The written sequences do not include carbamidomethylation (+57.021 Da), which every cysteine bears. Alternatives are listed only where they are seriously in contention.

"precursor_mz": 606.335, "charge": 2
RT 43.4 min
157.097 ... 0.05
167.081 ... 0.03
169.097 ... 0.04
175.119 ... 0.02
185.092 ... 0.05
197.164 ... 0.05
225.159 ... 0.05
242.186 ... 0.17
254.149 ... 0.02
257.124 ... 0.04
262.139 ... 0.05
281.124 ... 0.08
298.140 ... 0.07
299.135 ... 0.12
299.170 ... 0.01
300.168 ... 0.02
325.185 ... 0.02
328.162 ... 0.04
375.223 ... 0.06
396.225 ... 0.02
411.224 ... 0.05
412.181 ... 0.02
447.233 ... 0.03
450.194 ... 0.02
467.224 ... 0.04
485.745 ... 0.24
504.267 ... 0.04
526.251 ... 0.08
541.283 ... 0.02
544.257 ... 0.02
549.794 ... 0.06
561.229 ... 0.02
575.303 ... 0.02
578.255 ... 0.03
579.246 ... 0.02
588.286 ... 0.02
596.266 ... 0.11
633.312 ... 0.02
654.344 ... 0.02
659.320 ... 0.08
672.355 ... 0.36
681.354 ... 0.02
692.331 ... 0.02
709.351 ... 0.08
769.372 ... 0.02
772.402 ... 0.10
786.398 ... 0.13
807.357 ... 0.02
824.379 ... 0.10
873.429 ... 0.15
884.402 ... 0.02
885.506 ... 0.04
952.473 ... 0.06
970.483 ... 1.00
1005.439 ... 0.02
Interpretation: LKPSNPAELDK
ID confidence: confident, 99%
Formula: C53H90N14O18; Cleavages seen: 9 of 10; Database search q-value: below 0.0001; Protein match: Glycine cleavage system H protein 2 (gcvH2, Q9HTX6); Position in protein: 104-114; Taxon: Pseudomonas aeruginosa; Residues the ladder does not order: D10-K11
Peak assignments: 157.10 [int. PS-CO] | 167.08 [int. PS-H2O] | 169.10 [int. PA] | 185.09 [int. PS] | 225.16 [b2-NH3] | 242.19 [b2] | 262.14 [y2] | 281.12 [int. PSN-H2O] | 298.14 [int. PAE] | 299.14 [int. PSN] | 375.22 [y3] | 411.22 [int. PAEL] | 412.18 [int. NPAE] | 467.22 [int. PSNPA] | 485.75 [y9²⁺] | 504.27 [y4] | 526.25 [int. PAELD] | 541.28 [y10-NH3²⁺] | 549.79 [y10²⁺] | 575.30 [y5] | 596.27 [int. PSNPAE] | 654.34 [y6-H2O] | 672.36 [y6] | 769.37 [y7-NH3] | 786.40 [y7] | 873.43 [y8] | 952.47 [y9-H2O] | 970.48 [y9]

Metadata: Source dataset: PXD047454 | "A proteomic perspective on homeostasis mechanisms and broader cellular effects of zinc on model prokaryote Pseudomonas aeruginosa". The sample was sourced from Pseudomonas aeruginosa PAO1. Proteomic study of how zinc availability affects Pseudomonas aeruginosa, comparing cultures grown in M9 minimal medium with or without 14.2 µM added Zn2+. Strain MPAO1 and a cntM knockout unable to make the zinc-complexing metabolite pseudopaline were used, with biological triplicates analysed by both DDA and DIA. Experimental condition: material: cells; medium: M9 minimal medium; time: 16 h (mid-log phase). For digestion, trypsin was used. The experiment used Q Exactive as its mass spectrometer.